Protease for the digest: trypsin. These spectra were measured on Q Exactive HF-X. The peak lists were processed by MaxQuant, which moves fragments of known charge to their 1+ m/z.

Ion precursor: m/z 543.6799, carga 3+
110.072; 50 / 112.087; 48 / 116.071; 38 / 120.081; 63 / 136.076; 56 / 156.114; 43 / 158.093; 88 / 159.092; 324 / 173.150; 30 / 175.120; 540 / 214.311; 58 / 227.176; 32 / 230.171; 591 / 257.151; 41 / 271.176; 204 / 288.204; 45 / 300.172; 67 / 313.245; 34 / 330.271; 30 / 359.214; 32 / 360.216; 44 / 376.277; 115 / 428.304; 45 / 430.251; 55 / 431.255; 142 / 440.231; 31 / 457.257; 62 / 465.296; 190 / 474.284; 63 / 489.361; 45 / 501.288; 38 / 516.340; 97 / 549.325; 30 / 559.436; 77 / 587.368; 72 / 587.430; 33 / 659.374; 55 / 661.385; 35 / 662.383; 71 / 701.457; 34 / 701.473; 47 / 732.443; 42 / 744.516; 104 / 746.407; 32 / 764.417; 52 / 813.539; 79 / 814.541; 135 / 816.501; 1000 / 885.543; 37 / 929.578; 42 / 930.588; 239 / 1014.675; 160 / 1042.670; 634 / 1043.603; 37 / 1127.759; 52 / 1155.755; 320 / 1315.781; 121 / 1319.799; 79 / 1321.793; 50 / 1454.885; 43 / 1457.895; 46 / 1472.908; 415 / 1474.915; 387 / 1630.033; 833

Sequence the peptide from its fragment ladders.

The precursor, m/z 543.6799 with charge state 3+, has neutral mass 1628.018 Da.

y series | from C-terminus | start H2O + H+ (19.018):
y1 175.120: +156.102 = R
y2 288.204: +113.084 = L/I
y3 474.284: +186.080 = W
y4 587.368: +113.084 = L/I
y6 813.539: +226.171 = a gap consistent with L/I + L/I
The whole peptide (MH+) lies 815.49 above the last y ion, matching an unassigned stretch

b series, N-terminal end first, starting from the mass of a proton (1.007):
b1 587.430: +586.423 = K(+229.16) with the terminal +229.16
b2 701.473: +114.043 = N
b3 816.501: +115.028 = D
b4 929.578: +113.077 = L/I
b5 1042.670: +113.092 = L/I
b6 1155.755: +113.085 = L/I
Beyond the last b ion, up to the whole peptide (MH+, less water): 455.26 = an unassigned stretch

The peptide comes out as (tmt)-K(tmt)NDLIIWIR, calculated mass 1628.018 Da. Telling L from I takes more than these masses.

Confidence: 0.99
Labelled peaks: immonium R-NH3 (112.09) | y1-NH3 (158.09) | immonium W (159.09) | y1 (175.12) | internal LI (227.18) | whole tag (230.17) | y2-NH3 (271.18) | y2 (288.20) | internal IW (300.17) | y3-NH3 (457.26) | b4^2+ (465.30) | y3 (474.28) | a1 (559.44) | y4 (587.37) | b1 (587.43) | b2 (701.47) | y6 (813.54) | b3 (816.50) | b4 (929.58) | a5 (1014.68) | b5 (1042.67) | a6 (1127.76) | b6 (1155.76)